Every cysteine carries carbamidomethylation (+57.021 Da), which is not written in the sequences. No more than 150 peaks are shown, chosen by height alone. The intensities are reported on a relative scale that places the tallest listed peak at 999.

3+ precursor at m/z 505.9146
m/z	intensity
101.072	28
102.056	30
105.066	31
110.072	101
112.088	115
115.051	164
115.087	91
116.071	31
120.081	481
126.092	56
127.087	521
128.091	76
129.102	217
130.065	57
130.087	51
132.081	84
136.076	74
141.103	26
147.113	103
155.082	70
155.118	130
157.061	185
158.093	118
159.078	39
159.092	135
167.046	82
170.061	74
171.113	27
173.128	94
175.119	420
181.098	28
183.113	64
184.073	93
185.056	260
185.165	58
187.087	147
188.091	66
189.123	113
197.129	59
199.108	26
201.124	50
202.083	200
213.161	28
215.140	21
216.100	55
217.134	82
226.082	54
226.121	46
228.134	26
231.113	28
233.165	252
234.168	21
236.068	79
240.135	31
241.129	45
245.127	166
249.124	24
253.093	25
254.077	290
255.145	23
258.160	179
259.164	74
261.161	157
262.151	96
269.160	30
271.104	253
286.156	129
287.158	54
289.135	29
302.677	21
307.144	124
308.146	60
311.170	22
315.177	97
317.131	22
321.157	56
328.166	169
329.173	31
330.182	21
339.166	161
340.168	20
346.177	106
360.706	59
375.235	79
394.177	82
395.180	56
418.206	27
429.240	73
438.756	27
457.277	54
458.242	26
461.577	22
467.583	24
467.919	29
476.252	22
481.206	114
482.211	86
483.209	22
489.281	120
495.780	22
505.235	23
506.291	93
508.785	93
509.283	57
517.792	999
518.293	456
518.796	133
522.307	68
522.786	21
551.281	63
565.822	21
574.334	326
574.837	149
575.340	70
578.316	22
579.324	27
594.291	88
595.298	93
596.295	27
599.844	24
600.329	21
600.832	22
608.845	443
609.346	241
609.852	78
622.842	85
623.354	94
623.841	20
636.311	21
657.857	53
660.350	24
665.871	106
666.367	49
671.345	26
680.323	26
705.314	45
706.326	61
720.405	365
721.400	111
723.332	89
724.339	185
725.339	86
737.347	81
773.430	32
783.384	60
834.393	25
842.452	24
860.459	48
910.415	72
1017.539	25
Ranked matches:
1) SNS(+79.97)LGTRPTFLSR, 99%
Mods: phosphorylation on S3; Formula: C61H103N20O23P; Intensity explained: 51%; Cleavages seen: 11 of 12; Protein match: RING-type E3 ubiquitin transferase (NCU01964, Q7RW02); Protein's organism: Neurospora crassa
Marked peaks:
517.792,y9++
120.081,Imm-F
518.293,y9++ 13C
608.845,y11-H3PO4++
175.119,y1
720.405,y6
574.334,y10++
185.056,b2-NH3
271.104,b3-H3PO4
233.165,int. FL-CO
609.346,y11-H3PO4++ 13C
202.083,b2
328.166,int. PTF-H2O
245.127,y2-NH3
261.161,int. FL
574.837,y10++ 13C
518.796,y9++ 13C2
489.281,y8++
158.093,y1-NH3
112.088,Imm-R-NH3
665.871,y12-H3PO4++
346.177,int. PTF
315.177,int. GTR
262.151,y2
173.128,int. LS-CO
623.354,y5
508.785,y9-H2O++
184.073,b2-H2O
375.235,y3
609.852,y11-H3PO4++ 13C2
575.340,y10++ 13C2
522.307,y4
183.113,int. LS-H2O
360.706,y6++
509.283,y9-H2O++ 13C
201.124,int. LS
666.367,y12-H3PO4++ 13C
159.078,int. GT
231.113,int. TF-H2O
181.098,int. PT-H2O
171.113,int. LG
438.756,y7++
199.108,int. PT
1017.539,y9-NH3
249.124,int. TF
234.168,int. FL-CO 13C
565.822,y10-NH3++

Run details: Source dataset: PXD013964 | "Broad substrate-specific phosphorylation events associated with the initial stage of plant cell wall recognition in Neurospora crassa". Origin (species): Neurospora crassa. Cleaved with trypsin. Acquired on Q Exactive.